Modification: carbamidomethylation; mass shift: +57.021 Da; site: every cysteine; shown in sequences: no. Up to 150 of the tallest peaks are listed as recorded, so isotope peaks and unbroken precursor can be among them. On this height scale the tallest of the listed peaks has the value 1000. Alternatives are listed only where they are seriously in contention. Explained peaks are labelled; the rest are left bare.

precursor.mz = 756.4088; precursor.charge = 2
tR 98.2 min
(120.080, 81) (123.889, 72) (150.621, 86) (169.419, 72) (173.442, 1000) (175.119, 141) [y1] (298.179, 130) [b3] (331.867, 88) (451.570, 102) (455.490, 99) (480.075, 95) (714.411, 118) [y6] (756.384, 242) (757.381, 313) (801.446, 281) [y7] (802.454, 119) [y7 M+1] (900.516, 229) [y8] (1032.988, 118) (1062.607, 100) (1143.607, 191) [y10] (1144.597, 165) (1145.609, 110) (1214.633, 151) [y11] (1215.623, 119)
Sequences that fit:
- SPLANEVSPETVLR (90%)
Molecular formula: C65H110N18O23 | Monoisotopic mass: 1510.7991 Da | Bond coverage: 6 of 13 | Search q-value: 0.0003 | Protein's organism: Mus musculus | Observed mass: 1510.803 Da

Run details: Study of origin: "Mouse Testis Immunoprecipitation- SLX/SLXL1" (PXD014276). The sample was obtained from Mus musculus. The sample: material: testis lysate; treatment: SLX/SLXL1 antibody immunoprecipitation. Digestion enzyme: trypsin. Fragmented by HCD.